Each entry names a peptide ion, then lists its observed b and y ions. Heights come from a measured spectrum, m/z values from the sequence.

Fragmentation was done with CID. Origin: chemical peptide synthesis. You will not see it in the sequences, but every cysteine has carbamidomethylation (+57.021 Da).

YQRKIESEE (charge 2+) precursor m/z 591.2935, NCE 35
BEGIN PEAKS
mz[277.10] = 7 [y2]
mz[292.13] = 11 [b2]
mz[364.14] = 16 [y3]
mz[409.73] = 13 [b6^2]
mz[445.73] = 3 [y7^2]
mz[448.23] = 15 [b3]
mz[453.25] = 7 [b7^2]
mz[493.18] = 7 [y4]
mz[509.76] = 27 [y8^2]
mz[517.77] = 100 [b8^2]
mz[576.33] = 24 [b4]
mz[689.41] = 41 [b5]
mz[734.36] = 15 [y6]
mz[818.45] = 79 [b6]
mz[890.46] = 11 [y7]
mz[905.48] = 15 [b7]
mz[1034.53] = 9 [b8]
END PEAKS

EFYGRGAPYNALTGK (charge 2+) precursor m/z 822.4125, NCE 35
BEGIN PEAKS
mz[277.12] = 2 [b2]
mz[305.18] = 29 [y3]
mz[383.71] = 1 [y7^2]
mz[418.27] = 15 [y4]
mz[432.23] = 2 [y8^2]
mz[440.18] = 2 [b3]
mz[489.30] = 13 [y5]
mz[496.26] = 1 [y10^2]
mz[497.20] = 1 [b4]
mz[521.24] = 1 [b9^2]
mz[574.31] = 4 [y11^2]
mz[578.26] = 8 [b10^2]
mz[603.35] = 18 [y6]
mz[613.78] = 34 [b11^2]
mz[653.30] = 19 [b5]
mz[670.33] = 4 [b12^2]
mz[684.36] = 22 [y13^2]
mz[710.33] = 6 [b6]
mz[720.85] = 100 [b13^2]
mz[749.36] = 6 [b14^2]
mz[757.89] = 62 [y14^2]
mz[766.41] = 4 [y7]
mz[781.36] = 75 [b7]
mz[863.46] = 62 [y8]
mz[878.42] = 4 [b8]
mz[934.50] = 6 [y9]
mz[991.52] = 23 [y10]
mz[1041.48] = 25 [b9]
mz[1147.62] = 2 [y11]
mz[1155.52] = 29 [b10]
mz[1204.64] = 6 [y12]
mz[1226.56] = 44 [b11]
mz[1339.64] = 86 [b12]
mz[1367.71] = 5 [y13]
mz[1440.69] = 74 [b13]
mz[1497.71] = 20 [b14]
mz[1514.78] = 2 [y14]
END PEAKS

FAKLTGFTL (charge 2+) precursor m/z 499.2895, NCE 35
BEGIN PEAKS
mz[219.11] = 28 [b2]
mz[233.15] = 61 [y2]
mz[347.21] = 13 [b3]
mz[380.22] = 4 [y3]
mz[425.76] = 7 [y8^2]
mz[433.74] = 100 [b8^2]
mz[437.24] = 17 [y4]
mz[460.29] = 22 [b4]
mz[538.29] = 15 [y5]
mz[561.34] = 57 [b5]
mz[618.36] = 7 [b6]
mz[651.37] = 11 [y6]
mz[765.43] = 76 [b7]
mz[779.47] = 61 [y7]
mz[850.50] = 2 [y8]
mz[866.48] = 46 [b8]
END PEAKS

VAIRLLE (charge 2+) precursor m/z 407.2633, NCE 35
BEGIN PEAKS
mz[148.06] = 30 [y1]
mz[171.11] = 31 [b2]
mz[261.14] = 11 [y2]
mz[277.19] = 2 [b5^2]
mz[284.20] = 5 [b3]
mz[322.21] = 5 [y5^2]
mz[333.74] = 23 [b6^2]
mz[357.73] = 3 [y6^2]
mz[374.23] = 14 [y3]
mz[440.30] = 6 [b4]
mz[530.33] = 16 [y4]
mz[553.38] = 15 [b5]
mz[643.41] = 100 [y5]
mz[666.47] = 79 [b6]
mz[714.45] = 15 [y6]
END PEAKS

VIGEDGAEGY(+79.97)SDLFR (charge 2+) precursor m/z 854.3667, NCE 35
BEGIN PEAKS
mz[270.18] = 3 [b3]
mz[322.19] = 10 [y2]
mz[399.22] = 6 [b4]
mz[435.27] = 13 [y3]
mz[469.19] = 5 [y7^2]
mz[514.25] = 17 [b5]
mz[533.72] = 2 [y8^2]
mz[550.30] = 11 [y4]
mz[569.23] = 4 [y9^2]
mz[571.27] = 4 [b6]
mz[597.74] = 8 [y10^2]
mz[637.33] = 32 [y5]
mz[642.31] = 14 [b7]
mz[655.26] = 11 [y11^2]
mz[719.78] = 15 [y12^2]
mz[748.29] = 85 [y13^2]
mz[771.35] = 21 [b8]
mz[804.83] = 72 [y14^2]
mz[828.37] = 40 [b9]
mz[880.36] = 24 [y6]
mz[937.38] = 100 [y7]
mz[1066.42] = 27 [y8]
mz[1071.40] = 20 [b10]
mz[1137.46] = 22 [y9]
mz[1158.44] = 4 [b11]
mz[1194.48] = 66 [y10]
mz[1273.46] = 7 [b12]
mz[1309.51] = 38 [y11]
mz[1386.55] = 9 [b13]
mz[1438.55] = 1 [y12]
mz[1495.57] = 20 [y13]
mz[1533.61] = 12 [b14]
END PEAKS